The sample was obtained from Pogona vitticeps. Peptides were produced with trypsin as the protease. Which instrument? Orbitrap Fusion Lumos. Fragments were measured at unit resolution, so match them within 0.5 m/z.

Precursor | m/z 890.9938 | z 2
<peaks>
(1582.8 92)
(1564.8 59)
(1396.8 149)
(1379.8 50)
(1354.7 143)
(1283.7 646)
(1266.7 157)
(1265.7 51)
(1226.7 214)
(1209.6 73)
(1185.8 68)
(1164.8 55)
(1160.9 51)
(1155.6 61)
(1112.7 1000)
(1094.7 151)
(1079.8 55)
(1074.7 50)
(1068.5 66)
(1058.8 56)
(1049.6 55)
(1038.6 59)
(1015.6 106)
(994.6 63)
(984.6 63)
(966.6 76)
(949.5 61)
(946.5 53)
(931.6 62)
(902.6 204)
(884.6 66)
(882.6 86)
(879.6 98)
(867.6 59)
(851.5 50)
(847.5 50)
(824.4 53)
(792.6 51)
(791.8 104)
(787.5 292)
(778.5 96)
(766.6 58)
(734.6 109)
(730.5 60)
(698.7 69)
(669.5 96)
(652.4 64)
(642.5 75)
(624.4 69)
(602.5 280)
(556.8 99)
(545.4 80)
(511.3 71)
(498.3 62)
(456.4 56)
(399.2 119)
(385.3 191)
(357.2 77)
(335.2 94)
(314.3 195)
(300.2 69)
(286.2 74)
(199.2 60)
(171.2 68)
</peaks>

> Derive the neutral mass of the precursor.
Evaluating 2 × (m/z − 1.00728) gives 1779.973 Da.

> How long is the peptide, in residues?
A total of 18 residues.

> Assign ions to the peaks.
{"y3": 335.2, "y5": 545.4, "y6": 602.5, "y7": 730.5, "y8": 787.5, "y9": 902.6, "y10": 1015.6, "y11": 1112.7, "y11++": 556.8, "y12": 1226.7, "y13": 1283.7, "y13++": 642.5, "y14": 1396.8, "y15++": 734.6, "y16": 1582.8, "y16++": 791.8, "b2": 199.2, "b3": 314.3, "b4": 385.3, "b5": 498.3, "b7": 669.5, "b9": 879.6, "b10": 994.6, "y9-H2O": 884.6, "y11-H2O": 1094.7, "y12-NH3": 1209.6, "y13-H2O": 1265.7, "y13-NH3": 1266.7, "y14-NH3": 1379.8, "y16-H2O": 1564.8, "b7-NH3": 652.4, "a2": 171.2, "a3": 286.2, "a4": 357.2, "a9": 851.5, "a10": 966.6}

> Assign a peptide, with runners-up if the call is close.
1) VVDALGNPIDGKGPITSK: 99%

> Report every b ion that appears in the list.
b2, b3, b4, b5, b7, b9 and b10.

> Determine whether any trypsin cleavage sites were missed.
Yes: after K12 (1 in all).

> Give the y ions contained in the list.
y3, y5, y6, y7, y8, y9, y10, y11, y12, y13, y14, y15 and y16.